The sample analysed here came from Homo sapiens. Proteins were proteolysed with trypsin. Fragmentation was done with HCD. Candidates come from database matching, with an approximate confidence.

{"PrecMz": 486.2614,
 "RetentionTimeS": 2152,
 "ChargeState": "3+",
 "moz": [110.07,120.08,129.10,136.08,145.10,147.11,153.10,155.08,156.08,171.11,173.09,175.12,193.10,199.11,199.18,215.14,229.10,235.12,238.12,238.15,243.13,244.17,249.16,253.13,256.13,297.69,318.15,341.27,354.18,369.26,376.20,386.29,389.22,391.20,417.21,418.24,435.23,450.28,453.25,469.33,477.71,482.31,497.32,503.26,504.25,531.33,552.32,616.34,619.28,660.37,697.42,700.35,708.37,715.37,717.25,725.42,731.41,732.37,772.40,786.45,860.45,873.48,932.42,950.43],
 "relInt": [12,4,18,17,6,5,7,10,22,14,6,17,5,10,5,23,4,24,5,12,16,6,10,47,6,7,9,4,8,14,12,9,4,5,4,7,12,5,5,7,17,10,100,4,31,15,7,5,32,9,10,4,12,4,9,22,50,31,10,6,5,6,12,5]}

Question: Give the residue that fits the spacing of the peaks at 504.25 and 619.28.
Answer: The peaks are 115.03 apart, matching aspartate (D) with residue mass 115.03.

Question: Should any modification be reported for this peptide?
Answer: No, nothing to report.

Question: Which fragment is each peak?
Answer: y1 (175.12); b4^2+ (249.16); b5^2+ (297.69); a3 (341.27); b3 (369.26); y3 (376.20); a4 (469.33); b4 (497.32); y4 (504.25); y5 (619.28); a6 (697.42); b6 (725.42); y6 (732.37)

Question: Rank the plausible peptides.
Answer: {"RIVQPMIDQSNR": "99%"}